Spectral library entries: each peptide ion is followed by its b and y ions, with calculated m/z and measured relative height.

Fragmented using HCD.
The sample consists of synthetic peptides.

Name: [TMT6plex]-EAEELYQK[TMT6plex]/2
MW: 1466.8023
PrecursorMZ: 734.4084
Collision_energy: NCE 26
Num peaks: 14
359.213 959 b(1)
376.276 799 y(1)
430.250 490 b(2)
504.334 809 y(2)
559.292 759 b(3)
667.398 909 y(3)
688.335 999 b(4)
780.482 789 y(4)
801.419 989 b(5)
909.524 659 y(5)
964.482 679 b(6)
1038.567 460 y(6)
1092.541 559 b(7)
1109.604 909 y(7)

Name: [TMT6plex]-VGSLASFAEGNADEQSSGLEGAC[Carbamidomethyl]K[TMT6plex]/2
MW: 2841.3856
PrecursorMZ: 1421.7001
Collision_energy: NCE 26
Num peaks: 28
329.239 370 b(1)
376.276 410 y(1)
386.260 80 b(2)
473.292 100 b(3)
536.306 360 y(2)
586.376 390 b(4)
607.344 120 y(3)
657.413 480 b(5)
664.365 999 y(4)
744.445 410 b(6)
793.408 280 y(5)
891.514 460 b(7)
906.492 120 y(6)
962.551 440 b(8)
963.513 400 y(7)
1050.545 250 y(8)
1091.593 739 b(9)
1137.577 250 y(9)
1257.584 190 y(23)++
1262.658 190 b(11)
1265.636 210 y(10)
1333.695 130 b(12)
1394.678 539 y(11)
1448.722 509 b(13)
1509.705 140 y(12)
1577.765 110 b(14)
1705.823 100 b(15)
1751.807 190 y(15)

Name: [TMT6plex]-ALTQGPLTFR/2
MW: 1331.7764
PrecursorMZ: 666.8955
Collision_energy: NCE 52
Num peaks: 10
175.119 729 y(1)
301.207 999 b(1)
322.187 180 y(2)
414.291 599 b(2)
423.235 70 y(3)
515.339 370 b(3)
633.372 100 y(5)
643.398 270 b(4)
690.393 90 y(6)
700.419 639 b(5)

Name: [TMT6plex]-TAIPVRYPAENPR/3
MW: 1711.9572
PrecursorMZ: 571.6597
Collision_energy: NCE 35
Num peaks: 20
175.119 480 y(1)
272.172 230 y(2)
331.218 150 b(1)
342.177 250 y(6)++
386.215 260 y(3)
402.255 390 b(2)
434.284 470 b(6)++
515.257 60 y(4)
515.339 999 b(3)
515.816 160 b(7)++
586.294 110 y(5)
599.820 160 y(10)++
656.362 120 y(11)++
664.382 599 b(10)++
683.347 879 y(6)
691.881 210 y(12)++
711.460 90 b(5)
721.404 619 b(11)++
769.930 150 b(12)++
846.410 430 y(7)

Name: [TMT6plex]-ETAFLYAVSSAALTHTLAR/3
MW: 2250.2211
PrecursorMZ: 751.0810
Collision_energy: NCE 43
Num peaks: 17
175.119 220 y(1)
359.213 110 b(1)
460.288 100 y(4)
531.298 350 b(3)
597.347 130 y(5)
678.366 929 b(4)
698.394 100 y(6)
791.450 999 b(5)
811.478 100 y(7)
882.516 130 y(8)
953.553 120 y(9)
954.513 270 b(6)
1025.551 150 b(7)
1040.585 140 y(10)
1127.617 170 y(11)
1226.685 50 y(12)
1297.722 50 y(13)

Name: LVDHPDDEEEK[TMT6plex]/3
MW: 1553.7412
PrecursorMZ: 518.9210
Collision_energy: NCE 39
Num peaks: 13
213.160 60 b(2)
376.276 999 y(1)
465.246 140 b(4)
505.318 709 y(2)
545.759 20 y(7)++
634.361 180 y(3)
677.325 30 b(6)
763.404 30 y(4)
792.352 120 b(7)
878.430 30 y(5)
921.395 110 b(8)
1050.438 30 b(9)
1090.510 90 y(7)

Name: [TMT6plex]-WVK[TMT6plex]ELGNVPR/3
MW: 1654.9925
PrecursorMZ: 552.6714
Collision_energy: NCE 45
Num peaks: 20
175.119 876 y(1)
186.124 62 y(3)++
272.172 900 y(2)
371.240 185 y(3)
416.250 839 b(1)
436.792 345 b(3)++
485.283 111 y(4)
501.313 851 b(4)++
515.318 481 b(2)
542.305 419 y(5)
557.855 345 b(5)++
571.348 148 y(8)++
586.366 900 b(6)++
620.882 432 y(9)++
643.387 999 b(7)++
655.389 604 y(6)
784.431 345 y(7)
1141.689 74 y(8)
1171.724 25 b(6)
1240.757 62 y(9)

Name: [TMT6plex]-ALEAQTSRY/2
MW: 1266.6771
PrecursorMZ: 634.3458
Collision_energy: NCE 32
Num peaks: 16
182.081 100 y(1)
301.207 629 b(1)
338.182 70 y(2)
414.291 370 b(2)
425.214 100 y(3)
526.262 110 y(4)
543.334 999 b(3)
543.809 989 b(8)++
614.371 569 b(4)
654.321 80 y(5)
725.358 509 y(6)
742.430 529 b(5)
843.477 190 b(6)
854.400 250 y(7)
930.509 140 b(7)
967.484 380 y(8)

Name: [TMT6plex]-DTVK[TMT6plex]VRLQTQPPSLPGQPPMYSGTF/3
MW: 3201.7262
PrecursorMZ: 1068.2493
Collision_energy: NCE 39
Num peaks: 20
166.086 240 y(1)
267.134 70 y(2)
345.197 470 b(1)
446.245 170 b(2)
545.313 120 b(3)
579.374 110 b(6)++
699.945 100 b(8)++
750.469 330 b(9)++
802.344 130 y(7)
814.498 999 b(10)++
863.025 350 b(11)++
899.397 919 y(8)
902.571 170 b(4)
911.551 170 b(12)++
955.067 959 b(13)++
1001.640 60 b(5)
1011.609 500 b(14)++
1088.646 270 b(16)++
1152.676 320 b(17)++
1627.990 130 b(10)

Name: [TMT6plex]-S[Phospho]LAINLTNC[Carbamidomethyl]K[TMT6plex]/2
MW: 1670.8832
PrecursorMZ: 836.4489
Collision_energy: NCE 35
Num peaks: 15
376.276 729 y(1)
397.169 639 b(1)
510.253 130 b(2)
536.306 759 y(2)
581.290 500 b(3)
650.349 729 y(3)
694.374 220 b(4)
751.397 899 y(4)
808.417 160 b(5)
864.481 390 y(5)
921.501 70 b(6)
978.524 999 y(6)
1091.608 460 y(7)
1162.645 380 y(8)
1275.729 210 y(9)

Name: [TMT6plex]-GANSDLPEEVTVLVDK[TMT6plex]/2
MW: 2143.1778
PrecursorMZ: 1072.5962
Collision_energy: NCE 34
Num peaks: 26
287.192 30 b(1)
358.229 90 b(2)
376.276 829 y(1)
472.272 100 b(3)
491.303 270 y(2)
559.304 70 b(4)
590.371 170 y(3)
674.331 999 b(5)
703.455 270 y(4)
787.415 619 b(6)
802.524 90 y(5)
884.468 20 b(7)
903.571 150 y(6)
1002.640 70 y(7)
1013.510 70 b(8)
1131.682 60 y(8)
1142.553 130 b(9)
1241.621 110 b(10)
1260.725 30 y(9)
1342.669 70 b(11)
1357.778 340 y(10)
1441.737 90 b(12)
1470.862 180 y(11)
1554.821 50 b(13)
1585.889 20 y(12)
1768.917 40 b(15)

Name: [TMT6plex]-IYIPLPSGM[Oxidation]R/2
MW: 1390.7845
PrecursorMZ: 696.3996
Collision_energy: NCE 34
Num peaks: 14
175.119 190 y(1)
343.254 709 b(1)
379.176 10 y(3)
506.318 669 b(2)
563.261 50 y(5)
619.402 999 b(3)
676.345 20 y(6)
716.454 50 b(4)
773.397 390 y(7)
829.539 340 b(5)
886.482 60 y(8)
1013.623 30 b(7)
1049.545 120 y(9)
1070.645 20 b(8)

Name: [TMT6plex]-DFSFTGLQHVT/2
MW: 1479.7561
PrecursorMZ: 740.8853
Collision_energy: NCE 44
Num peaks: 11
110.071 999 H immonium
120.066 20 y(1)
345.197 340 b(1)
356.193 20 y(3)
492.266 120 b(2)
579.298 300 b(3)
726.366 140 b(4)
827.414 110 b(5)
884.435 340 b(6)
997.519 80 b(7)
1125.578 40 b(8)

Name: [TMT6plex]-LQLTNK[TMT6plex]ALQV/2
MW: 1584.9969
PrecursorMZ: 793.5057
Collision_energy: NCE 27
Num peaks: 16
246.145 30 y(2)
343.254 230 b(1)
471.313 130 b(2)
578.876 140 b(6)++
584.397 100 b(3)
614.395 310 b(7)++
622.382 20 y(9)++
670.937 709 b(8)++
685.445 70 b(4)
734.966 999 b(9)++
787.524 40 y(5)
901.567 60 y(6)
1002.615 110 y(7)
1115.699 60 y(8)
1243.757 130 y(9)
1340.867 30 b(8)